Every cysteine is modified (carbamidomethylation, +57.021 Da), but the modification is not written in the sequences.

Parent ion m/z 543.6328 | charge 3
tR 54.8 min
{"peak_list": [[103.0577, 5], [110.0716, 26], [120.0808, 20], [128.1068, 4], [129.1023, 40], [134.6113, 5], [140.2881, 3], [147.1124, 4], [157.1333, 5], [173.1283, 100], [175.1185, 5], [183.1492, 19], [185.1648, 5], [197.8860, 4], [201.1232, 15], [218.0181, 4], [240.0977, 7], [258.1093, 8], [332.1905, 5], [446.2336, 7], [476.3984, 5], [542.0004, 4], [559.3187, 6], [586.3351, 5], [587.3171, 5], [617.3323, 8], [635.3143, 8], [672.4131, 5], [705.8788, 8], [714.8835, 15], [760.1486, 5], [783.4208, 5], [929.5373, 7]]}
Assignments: 173.1283 = a2, 129.1023 = y1-H2O, 201.1232 = b2, 714.8835 = y12++, 705.8788 = y12-H2O++, 258.1093 = internal-EQ, 240.0977 = internal-EQ-H2O, 929.5373 = y8, 446.2336 = y4, 559.3187 = y5, 332.1905 = y3, 586.3351 = y10++, 783.4208 = y7-H2O, 147.1124 = y1
Plausible peptides:
  SIEQLEKELLNGQK, 99%
Modifications: none
Calculated mass: 1627.8781 Da
Bond coverage: 7 of 13
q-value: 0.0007
Species: Homo sapiens
Observed mass: 1627.877 Da

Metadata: The analysed material came from Homo sapiens. Sample details: run type: fraction series; material: kidney cortex biopsy, pooled; fraction: gel slice 16. Proteolysis was carried out with trypsin. MS/MS acquired on Q Exactive HF.